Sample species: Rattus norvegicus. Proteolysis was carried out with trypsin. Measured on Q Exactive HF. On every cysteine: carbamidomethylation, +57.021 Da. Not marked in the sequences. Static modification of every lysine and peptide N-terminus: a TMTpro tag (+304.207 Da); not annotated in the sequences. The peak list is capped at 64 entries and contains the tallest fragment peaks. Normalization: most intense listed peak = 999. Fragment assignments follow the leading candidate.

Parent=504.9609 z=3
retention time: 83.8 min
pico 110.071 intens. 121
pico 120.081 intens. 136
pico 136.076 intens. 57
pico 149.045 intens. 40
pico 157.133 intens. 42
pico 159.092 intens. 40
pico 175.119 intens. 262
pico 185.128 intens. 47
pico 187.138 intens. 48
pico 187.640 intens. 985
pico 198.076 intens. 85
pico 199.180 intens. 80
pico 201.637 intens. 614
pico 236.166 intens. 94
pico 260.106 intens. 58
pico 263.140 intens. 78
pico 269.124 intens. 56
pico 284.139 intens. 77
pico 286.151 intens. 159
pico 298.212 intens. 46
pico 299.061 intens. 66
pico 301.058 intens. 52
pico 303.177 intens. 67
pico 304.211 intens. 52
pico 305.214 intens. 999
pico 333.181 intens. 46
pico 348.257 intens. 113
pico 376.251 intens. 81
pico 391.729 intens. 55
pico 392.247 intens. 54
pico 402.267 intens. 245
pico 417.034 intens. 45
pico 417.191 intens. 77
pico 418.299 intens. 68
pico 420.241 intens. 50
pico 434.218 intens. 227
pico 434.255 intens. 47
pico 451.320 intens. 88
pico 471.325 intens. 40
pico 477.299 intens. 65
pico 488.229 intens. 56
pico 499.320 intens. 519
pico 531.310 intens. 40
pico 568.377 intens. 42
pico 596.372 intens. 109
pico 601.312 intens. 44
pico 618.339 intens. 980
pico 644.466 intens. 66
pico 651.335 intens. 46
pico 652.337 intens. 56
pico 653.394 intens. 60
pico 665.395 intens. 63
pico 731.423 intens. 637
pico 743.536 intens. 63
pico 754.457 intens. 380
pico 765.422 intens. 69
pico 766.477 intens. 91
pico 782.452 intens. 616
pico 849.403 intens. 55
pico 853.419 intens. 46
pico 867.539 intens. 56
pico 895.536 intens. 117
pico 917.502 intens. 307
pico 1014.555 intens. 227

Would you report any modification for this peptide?
No modifications to list.

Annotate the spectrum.
175.119 -> y1, 303.177 -> y2, 434.218 -> y3, 618.339 -> y5, 731.423 -> y6, 917.502 -> y7, 1014.555 -> y8, 402.267 -> b1, 499.320 -> b2, 596.372 -> b3, 782.452 -> b4, 895.536 -> b5, 286.151 -> y2-NH3, 417.191 -> y3-NH3, 488.229 -> y4-NH3, 601.312 -> y5-NH3, 471.325 -> a2, 568.377 -> a3, 754.457 -> a4, 867.539 -> a5, 157.133 -> internal IA-CO, 185.128 -> internal IA, 260.106 -> internal MQ, 284.139 -> internal PW, 298.212 -> internal LIA, 159.092 -> imm W, 305.214 -> intact tag

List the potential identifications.
PPPWLIAMQR
Match confidence: high, 99%